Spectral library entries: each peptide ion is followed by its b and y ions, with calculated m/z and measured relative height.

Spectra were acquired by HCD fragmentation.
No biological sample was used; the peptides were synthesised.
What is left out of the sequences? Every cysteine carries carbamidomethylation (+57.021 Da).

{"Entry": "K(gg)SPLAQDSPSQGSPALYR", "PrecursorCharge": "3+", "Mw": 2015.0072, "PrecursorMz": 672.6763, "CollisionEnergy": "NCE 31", "mz_values": [175.119,306.179,310.182,330.177,338.182,353.698,370.208,427.230,427.722,446.238,451.266,471.238,489.754,519.764,522.303,538.280,540.314,563.280,581.796,611.351,619.356,655.820,699.336,706.388,738.857,739.410,763.410,795.400,843.926,854.437,887.442,891.468,941.469,978.500,1075.553,1125.553,1162.585,1277.612], "intensity_values": [90,50,180,240,120,20,40,10,60,20,80,50,20,20,110,579,220,20,80,260,699,10,30,230,10,120,999,20,90,100,10,350,310,400,430,30,60,50], "label": ["y1","b5^2","y5^2","b2","y2","y6^2","b6^2","b3","b7^2","y8^2","y3","b8^2","y9^2","b9^2","y4","y10^2","b4","b10^2","y11^2","b5","y5","b12^2","b13^2","y6","y14^2","b6","y7","y15^2","y16^2","b7","y17^2","y8","b8","y9","y10","b10","y11","y12"]}

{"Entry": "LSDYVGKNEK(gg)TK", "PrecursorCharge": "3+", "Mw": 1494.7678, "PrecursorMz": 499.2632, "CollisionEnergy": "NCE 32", "mz_values": [147.113,201.123,248.160,316.150,367.196,431.243,459.754,490.298,509.288,590.820,619.341,648.333,691.849,733.384,861.479,918.500,1017.569], "intensity_values": [110,130,100,50,20,70,210,70,310,260,70,370,999,200,90,579,120], "label": ["y1","b2","y2","b3","y5^2","y6^2","y7^2","y3","y8^2","y9^2","y4","y10^2","y11^2","y5","y6","y7","y8"]}

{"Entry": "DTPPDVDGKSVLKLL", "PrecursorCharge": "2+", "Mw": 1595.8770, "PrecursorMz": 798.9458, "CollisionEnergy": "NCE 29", "mz_values": [217.082,245.186,373.281,486.365,642.382,676.856,690.909,733.398,741.432,857.582,972.609,1071.677,1186.704,1224.611,1283.757,1380.810], "intensity_values": [30,40,70,20,60,10,999,40,50,30,30,20,10,20,80,20], "label": ["b2","y2","y3","y4","y12^2","b13^2","y13^2","b14^2","y14^2","y8","y9","y10","y11","b12","y12","y13"]}

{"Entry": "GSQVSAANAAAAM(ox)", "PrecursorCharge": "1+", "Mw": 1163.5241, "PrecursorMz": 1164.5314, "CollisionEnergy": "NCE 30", "mz_values": [166.053,237.090,273.119,308.127,372.188,379.165,530.257,564.245,601.294,786.374,857.411,928.448], "intensity_values": [380,420,460,589,410,380,420,400,380,999,519,500], "label": ["y1","y2","b3","y3","b4","y4","b6","y6","b7","b9","b10","b11"]}

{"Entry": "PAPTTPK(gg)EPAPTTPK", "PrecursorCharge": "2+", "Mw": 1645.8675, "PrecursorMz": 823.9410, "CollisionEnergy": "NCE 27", "mz_values": [169.097,244.166,266.150,345.213,367.198,468.245,543.314,590.322,640.846,691.370,711.404,739.896,775.415,807.436,840.446,936.479,1104.568,1179.637,1280.684,1381.732,1403.717,1478.785], "intensity_values": [50,150,20,20,30,70,70,260,130,30,130,999,110,10,40,90,30,450,100,30,50,50], "label": ["b2","y2","b3","y3","b4","b5","y5","y10^2","y11^2","y12^2","y7","y13^2","y14^2","b7","y8","b8","b10","y10","y11","y12","b13","y13"]}

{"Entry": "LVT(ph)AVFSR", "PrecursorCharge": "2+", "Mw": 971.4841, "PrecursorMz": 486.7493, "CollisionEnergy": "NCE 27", "mz_values": [175.119,213.160,254.648,262.151,290.166,394.174,409.219,430.207,465.211,508.288,564.279,579.325,760.339,859.407], "intensity_values": [80,959,20,140,20,270,919,200,160,999,70,789,829,140], "label": ["y1","b2","y4^2","y2","y5^2","b3","y3","y7^2","b4","y4","b5","y5","y6","y7"]}

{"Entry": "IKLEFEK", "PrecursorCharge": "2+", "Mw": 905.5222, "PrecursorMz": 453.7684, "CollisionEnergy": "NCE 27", "mz_values": [147.113,242.186,276.155,355.270,397.226,423.224,552.266,665.350,760.424,793.445], "intensity_values": [70,110,40,30,380,120,110,999,20,300], "label": ["y1","b2","y2","b3","y6^2","y3","y4","y5","b6","y6"]}

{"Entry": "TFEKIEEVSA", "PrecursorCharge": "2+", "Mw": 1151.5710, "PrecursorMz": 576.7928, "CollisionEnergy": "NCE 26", "mz_values": [177.087,249.123,276.155,378.166,439.219,488.753,506.261,532.269,619.345,748.388,775.420,877.430,904.462,976.499,1051.531,1063.531], "intensity_values": [929,210,50,60,150,90,50,230,80,110,90,709,370,999,30,70], "label": ["y2","b2","y3","b3","b7^2","b8^2","b4","b9^2","b5","b6","y7","b7","y8","b8","y9","b9"]}

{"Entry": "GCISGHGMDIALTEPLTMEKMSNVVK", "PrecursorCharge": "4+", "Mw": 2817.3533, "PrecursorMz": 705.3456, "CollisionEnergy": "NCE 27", "mz_values": [147.113,173.128,218.059,246.181,331.143,418.175,458.176,459.293,514.718,546.325,550.237,583.799,606.779,612.256,640.341,657.302,677.365,688.867,753.389,801.069,803.913,830.080,860.455,867.774,895.973,915.345,934.503,1028.429,1065.543,1099.466,1166.591,1212.550,1376.728], "intensity_values": [207,24,402,97,85,37,85,24,110,24,146,61,37,37,24,24,73,999,231,24,804,85,414,85,219,390,85,183,49,390,73,73,110], "label": ["y1","y3^2","b2","y2","b3","b4","b9^2","y4","b10^2","y5","b11^2","y10^2","b12^2","b6","y11^2","b13^2","y6","y12^2","y13^2","y22^3","y14^2","y23^3","y15^2","y24^3","y16^2","b9","y8","b10","y9","b11","y10","b12","y12"]}

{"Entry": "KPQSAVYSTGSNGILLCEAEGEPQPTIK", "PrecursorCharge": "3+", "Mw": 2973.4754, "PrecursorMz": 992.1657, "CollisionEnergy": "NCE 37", "mz_values": [147.113,226.155,260.197,354.214,361.245,458.297,510.261,512.283,586.356,611.351,639.310,683.409,695.852,752.394,774.414,812.451,861.446,869.473,962.494,988.991,998.515,1019.516,1069.552,1106.548,1198.595,1220.591,1277.612,1358.626,1390.696,1471.710,1503.780,1584.794], "intensity_values": [150,90,140,50,60,999,20,80,20,220,370,629,20,10,190,20,80,220,80,20,110,30,130,50,80,20,140,100,90,60,40,20], "label": ["y1","b2","y2","b3","y3","y4","b10^2","b5","y5","b6","b13^2","y6","b14^2","b15^2","b7","y7","b8","y8","b9","b19^2","y9","b10","y10","b11","y11","b12","b13","y12","b14","y13","b15","y14"]}

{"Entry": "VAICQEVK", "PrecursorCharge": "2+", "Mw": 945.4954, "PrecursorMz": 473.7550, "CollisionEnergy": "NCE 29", "mz_values": [147.113,171.113,246.181,284.197,332.160,375.224,388.702,424.221,503.282,663.313,701.329,776.397,847.434], "intensity_values": [100,460,100,30,40,50,260,40,140,899,30,999,689], "label": ["y1","b2","y2","b3","y5^2","y3","y6^2","y7^2","y4","y5","b6","y6","y7"]}

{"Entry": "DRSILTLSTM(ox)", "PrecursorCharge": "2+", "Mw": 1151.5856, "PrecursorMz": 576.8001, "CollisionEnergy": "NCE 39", "mz_values": [166.053,267.101,272.135,343.695,354.133,359.167,472.251,585.336,686.383,799.467,886.499,987.547], "intensity_values": [999,460,60,30,90,50,100,200,300,190,100,40], "label": ["y1","y2","b2","b6^2","y3","b3","b4","b5","b6","b7","b8","b9"]}

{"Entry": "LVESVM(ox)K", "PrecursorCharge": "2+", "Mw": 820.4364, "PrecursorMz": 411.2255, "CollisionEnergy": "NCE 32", "mz_values": [147.113,213.160,294.148,342.202,393.217,480.249,609.291,708.360], "intensity_values": [119,428,761,12,202,369,999,380], "label": ["y1","b2","y2","b3","y3","y4","y5","y6"]}

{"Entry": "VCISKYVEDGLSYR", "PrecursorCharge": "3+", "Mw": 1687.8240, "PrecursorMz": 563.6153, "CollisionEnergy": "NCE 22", "mz_values": [260.106,338.182,355.677,373.190,376.194,420.198,425.214,425.728,490.250,538.298,547.763,576.274,595.320,615.312,632.816,658.828,710.347,715.370,751.381,795.385,839.389,850.449,938.458,979.492,1101.521,1151.540], "intensity_values": [340,20,20,50,10,20,130,30,50,40,70,40,110,30,20,280,140,999,40,360,110,30,30,20,30,20], "label": ["b2","y2","y6^2","b3","b6^2","y7^2","y3","b7^2","b8^2","y4","b9^2","b10^2","y5","y10^2","b11^2","y11^2","y6","y12^2","b6","y13^2","y7","b7","y8","b8","y9","b10"]}